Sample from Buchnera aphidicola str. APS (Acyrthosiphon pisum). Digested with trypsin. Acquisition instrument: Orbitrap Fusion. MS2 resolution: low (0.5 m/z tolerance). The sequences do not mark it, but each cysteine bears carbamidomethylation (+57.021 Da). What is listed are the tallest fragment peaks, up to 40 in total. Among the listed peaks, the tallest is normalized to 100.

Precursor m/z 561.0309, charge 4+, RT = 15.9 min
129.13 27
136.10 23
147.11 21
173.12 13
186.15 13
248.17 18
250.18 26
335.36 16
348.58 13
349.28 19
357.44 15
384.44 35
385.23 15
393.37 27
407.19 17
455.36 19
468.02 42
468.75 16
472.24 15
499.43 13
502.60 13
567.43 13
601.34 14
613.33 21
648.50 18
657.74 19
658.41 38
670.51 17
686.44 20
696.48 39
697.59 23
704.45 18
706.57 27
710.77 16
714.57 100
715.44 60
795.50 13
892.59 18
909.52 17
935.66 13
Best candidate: INRDNTVNYELNHSVSHTK, very high
Formula: C94H149N31O33 | Bonds covered: 10 of 18 | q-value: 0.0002 | From protein: Flagellar M-ring protein (fliF, P57175) | Neutral mass: 2240.094 Da
Peak annotations: y1 +K at 147.11 | y2 +T at 248.17 | y3 +H at 385.23 | y4 +S at 472.24 | y6 +SV at 658.41 | y7 +H at 795.50 | y8 +N at 909.52 | b4 at 499.43 | b4(2+) at 250.18 | b5 +N at 613.33 | b7(2+) +TV at 407.19 | y1-H2O at 129.13 | y10-H2O(2+) at 567.43 | b6-H2O at 696.48 | b10-H2O(2+) at 601.34 | a6 at 686.44 | b3 or y10(3+) at 384.44 | y11(2+) or b11-H2O(2+) at 657.74 | b6 or y12(2+) at 714.57 | Imm-Y at 136.10